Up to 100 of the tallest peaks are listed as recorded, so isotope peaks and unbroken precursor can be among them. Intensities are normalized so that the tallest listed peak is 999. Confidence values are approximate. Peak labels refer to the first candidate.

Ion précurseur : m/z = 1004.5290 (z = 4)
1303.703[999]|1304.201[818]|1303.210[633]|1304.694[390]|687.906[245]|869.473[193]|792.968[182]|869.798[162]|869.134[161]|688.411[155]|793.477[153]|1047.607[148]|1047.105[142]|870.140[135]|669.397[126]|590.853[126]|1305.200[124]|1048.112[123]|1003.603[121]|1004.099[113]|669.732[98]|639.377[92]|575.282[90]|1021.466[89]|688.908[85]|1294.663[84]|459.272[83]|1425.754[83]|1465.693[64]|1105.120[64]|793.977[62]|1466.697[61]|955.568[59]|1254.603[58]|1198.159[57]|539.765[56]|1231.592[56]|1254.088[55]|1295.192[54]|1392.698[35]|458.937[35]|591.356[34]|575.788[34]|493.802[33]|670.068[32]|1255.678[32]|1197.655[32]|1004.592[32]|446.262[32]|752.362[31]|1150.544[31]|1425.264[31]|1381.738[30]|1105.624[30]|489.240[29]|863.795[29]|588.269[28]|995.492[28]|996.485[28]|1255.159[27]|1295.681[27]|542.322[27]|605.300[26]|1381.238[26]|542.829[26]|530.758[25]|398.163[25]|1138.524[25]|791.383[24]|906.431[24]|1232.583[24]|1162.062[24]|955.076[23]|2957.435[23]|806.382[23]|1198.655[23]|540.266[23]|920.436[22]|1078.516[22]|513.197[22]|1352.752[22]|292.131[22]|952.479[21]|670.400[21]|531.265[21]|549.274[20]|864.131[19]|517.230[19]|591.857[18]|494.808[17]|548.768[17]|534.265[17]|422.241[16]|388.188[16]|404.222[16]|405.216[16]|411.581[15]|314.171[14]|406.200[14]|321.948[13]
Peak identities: 292.131 b2 | 314.171 internal LEA | 388.188 b3-NH3 | 405.216 b3 | 406.200 internal YLE | 422.241 internal PPQV | 458.937 y13+++ | 493.802 y9++ | 513.197 internal PNGED | 517.230 b4-NH3 | 534.265 b4 | 542.322 y10++ | 588.269 b5-NH3 | 590.853 y11++ | 591.356 y11++ iso1 | 591.857 y11++ iso2 | 605.300 b5 | 639.377 y12++ | 669.397 y19+++ | 669.732 y19+++ iso1 | 670.068 y19+++ iso2 | 670.400 y19+++ iso3 | 687.906 y13++ | 688.411 y13++ iso1 | 688.908 y13++ iso2 | 752.362 b6 | 792.968 y15++ | 793.477 y15++ iso1 | 793.977 y15++ iso2 | 806.382 b7-NH3 | 869.134 y25+++ | 869.473 y25+++ iso1 | 906.431 b8-H2O | 955.076 y18++ | 995.492 b9 | 1047.105 y20++ | 1047.607 y20++ iso1 | 1048.112 y20++ iso2 | 1078.516 b10-H2O | 1150.544 b11-NH3 | 1197.655 y23++ | 1198.159 y23++ iso1 | 1198.655 y23++ iso2 | 1294.663 y25-NH3++ | 1303.210 y25++ | 1303.703 y25++ iso1 | 1304.201 y25++ iso2 | 1304.694 y25++ iso3 | 1352.752 y26++ | 1381.238 y27++ | 1381.738 y27++ iso1 | 1392.698 b14-H2O
Assignment: QYLEAFATATASGVPNGEDSPPQVPLPPPPPPPPRPVAR [very strong]
Modifications: none; Calculated monoisotopic mass: 4014.0640 Da; Protein: Zinc finger and BTB domain-containing protein 7B (ZBTB7B, O15156); Residues: 161-199; Organism: Homo sapiens; Measured neutral mass: 4014.087 Da; Order not fixed by the main ion series: Q1-Y2, A7-A9, T10-S12, P15-N16, G17-D19, P22-V24, P25-L26, P31-R39

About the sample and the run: Sample origin: Homo sapiens. Recorded for this sample: treatment: SP1 motif DNA; method: label-free; reduction/alkylation: DTT and iodoacetamide. The protease used was trypsin. Ions fragmented via HCD.